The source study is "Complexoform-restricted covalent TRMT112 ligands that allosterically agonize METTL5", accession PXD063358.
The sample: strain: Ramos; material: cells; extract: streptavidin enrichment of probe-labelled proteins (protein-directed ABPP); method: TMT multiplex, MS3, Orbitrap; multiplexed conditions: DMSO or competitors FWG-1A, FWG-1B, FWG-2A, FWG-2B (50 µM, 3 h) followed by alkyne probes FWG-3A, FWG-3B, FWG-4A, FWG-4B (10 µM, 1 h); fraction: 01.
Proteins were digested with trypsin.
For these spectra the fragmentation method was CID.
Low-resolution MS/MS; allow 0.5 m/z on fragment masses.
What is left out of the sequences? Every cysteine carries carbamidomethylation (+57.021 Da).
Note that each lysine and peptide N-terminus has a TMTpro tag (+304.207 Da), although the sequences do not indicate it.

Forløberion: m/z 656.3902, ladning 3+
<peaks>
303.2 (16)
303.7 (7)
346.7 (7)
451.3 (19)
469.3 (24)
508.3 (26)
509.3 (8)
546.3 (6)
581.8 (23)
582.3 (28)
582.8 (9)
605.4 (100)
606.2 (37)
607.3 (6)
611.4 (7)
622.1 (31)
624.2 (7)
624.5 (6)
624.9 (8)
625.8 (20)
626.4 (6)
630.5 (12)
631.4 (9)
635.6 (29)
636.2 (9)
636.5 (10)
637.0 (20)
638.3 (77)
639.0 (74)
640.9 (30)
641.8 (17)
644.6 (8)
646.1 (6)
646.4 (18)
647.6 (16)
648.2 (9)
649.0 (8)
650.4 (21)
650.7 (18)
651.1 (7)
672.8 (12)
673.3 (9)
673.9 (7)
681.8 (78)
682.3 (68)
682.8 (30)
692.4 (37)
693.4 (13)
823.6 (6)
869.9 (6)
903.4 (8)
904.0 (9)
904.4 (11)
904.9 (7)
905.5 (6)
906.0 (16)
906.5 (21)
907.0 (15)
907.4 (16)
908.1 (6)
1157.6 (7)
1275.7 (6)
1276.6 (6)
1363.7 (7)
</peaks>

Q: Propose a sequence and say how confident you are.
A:
- RFTPPSTALSPGK, probability 0.99

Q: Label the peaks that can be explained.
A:
451.3 → y(1)
508.3 → y(2)
605.4 → y(3)
303.2 → y(3)++
692.4 → y(4)
346.7 → y(4)++
903.4 → b(5)
546.3 → b(7)++
582.3 → b(8)++
1275.7 → b(9)
638.3 → b(9)++
681.8 → b(10)++
672.8 → b(10)-H2O++
650.4 → precursor-H2O+++
509.3 → y(2) iso1
606.2 → y(3) iso1
693.4 → y(4) iso1

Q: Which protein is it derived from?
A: Runt-related transcription factor 1 (RUNX1, Q01196), residues 12 to 24.